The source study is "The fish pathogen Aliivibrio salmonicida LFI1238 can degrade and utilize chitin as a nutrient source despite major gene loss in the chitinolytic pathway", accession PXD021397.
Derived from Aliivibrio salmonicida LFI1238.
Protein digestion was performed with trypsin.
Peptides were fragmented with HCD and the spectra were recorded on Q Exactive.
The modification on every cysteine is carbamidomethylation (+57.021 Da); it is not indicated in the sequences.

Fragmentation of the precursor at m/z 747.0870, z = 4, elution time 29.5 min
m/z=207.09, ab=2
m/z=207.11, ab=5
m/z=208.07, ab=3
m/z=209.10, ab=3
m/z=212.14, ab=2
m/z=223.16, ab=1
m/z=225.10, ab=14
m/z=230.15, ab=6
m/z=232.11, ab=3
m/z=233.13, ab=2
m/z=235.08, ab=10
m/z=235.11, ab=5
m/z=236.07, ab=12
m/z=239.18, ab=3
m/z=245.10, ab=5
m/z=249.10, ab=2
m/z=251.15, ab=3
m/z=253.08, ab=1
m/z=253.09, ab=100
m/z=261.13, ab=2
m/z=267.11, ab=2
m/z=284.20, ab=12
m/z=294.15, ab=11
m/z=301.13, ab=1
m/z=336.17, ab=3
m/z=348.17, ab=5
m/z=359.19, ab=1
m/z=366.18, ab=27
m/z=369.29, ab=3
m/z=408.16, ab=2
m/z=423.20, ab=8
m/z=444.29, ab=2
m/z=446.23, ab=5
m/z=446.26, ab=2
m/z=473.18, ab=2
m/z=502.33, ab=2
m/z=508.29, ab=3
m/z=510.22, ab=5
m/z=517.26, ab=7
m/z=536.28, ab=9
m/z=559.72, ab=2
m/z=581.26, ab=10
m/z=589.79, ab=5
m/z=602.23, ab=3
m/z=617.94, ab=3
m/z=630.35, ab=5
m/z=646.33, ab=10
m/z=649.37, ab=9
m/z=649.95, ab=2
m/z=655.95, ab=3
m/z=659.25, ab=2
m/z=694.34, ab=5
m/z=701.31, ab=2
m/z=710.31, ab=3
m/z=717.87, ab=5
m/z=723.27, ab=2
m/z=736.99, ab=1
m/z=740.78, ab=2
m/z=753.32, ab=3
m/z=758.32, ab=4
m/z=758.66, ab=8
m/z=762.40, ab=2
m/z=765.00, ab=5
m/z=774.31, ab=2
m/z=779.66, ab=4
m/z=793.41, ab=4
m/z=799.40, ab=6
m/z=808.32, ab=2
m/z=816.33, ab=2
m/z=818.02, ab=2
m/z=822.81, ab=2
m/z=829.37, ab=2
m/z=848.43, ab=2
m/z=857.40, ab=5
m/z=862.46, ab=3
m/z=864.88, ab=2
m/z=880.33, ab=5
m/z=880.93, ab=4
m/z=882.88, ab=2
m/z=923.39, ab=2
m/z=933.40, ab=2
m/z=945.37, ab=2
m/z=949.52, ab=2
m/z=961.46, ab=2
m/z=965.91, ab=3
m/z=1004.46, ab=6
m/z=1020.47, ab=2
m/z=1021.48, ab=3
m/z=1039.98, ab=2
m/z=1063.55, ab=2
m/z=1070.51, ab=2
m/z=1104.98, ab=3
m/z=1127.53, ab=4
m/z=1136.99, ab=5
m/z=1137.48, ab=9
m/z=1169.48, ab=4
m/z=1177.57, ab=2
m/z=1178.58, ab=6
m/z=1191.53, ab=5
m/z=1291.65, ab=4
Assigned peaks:
294.15,y2 +M[Oxidation]K
510.22,y4 +SE
581.26,y5 +A
694.34,y6 +I
857.40,y7 +Y
1020.47,y8 +Y
1191.53,y10 +GN
779.66,y19^3
253.09,b2 +DH
366.18,b3 +I
423.20,b4 +G
536.28,b5 +I
649.37,b6 +I
829.37,b14^2
617.94,b16^3 +HG
655.95,b17^3 +N
710.31,b18^3 +Y
230.15,y2-CH4SO
359.19,y3-CH4SO
446.23,y4-CH4SO
517.26,y5-CH4SO
630.35,y6-CH4SO
1070.51,y9-CH4SO
1127.53,y10-CH4SO
235.08,b2-H2O
348.17,b3-H2O
1137.48,b19-H2O^2
225.10,a2
508.29,a5
223.16,int(HI-CO)
245.10,int(PM[Oxidation])
249.10,int(EH-H2O)
251.15,int(HI)
267.11,int(EH)
284.20,int(IGI)
301.13,int(YH)
408.16,int(PM[Oxidation]Y)
473.18,int(HGYD)
Best hit: DHIGIIPM[Oxidation]YHGYDEHGNYYIASEM[Oxidation]K
Estimated confidence: 0.99
Modifications: oxidation on M8 and oxidation on M24
Elemental formula: C133H189N33O42S2
Error: +2.7 ppm
Matched intensity: 61%
Cleavages seen: 14 of 24
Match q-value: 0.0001
Organism: Aliivibrio salmonicida
Precursor neutral mass: 2984.319 Da
Order not shown by the fragments: D1-H2, P7-E14, S22-E23, M24-K25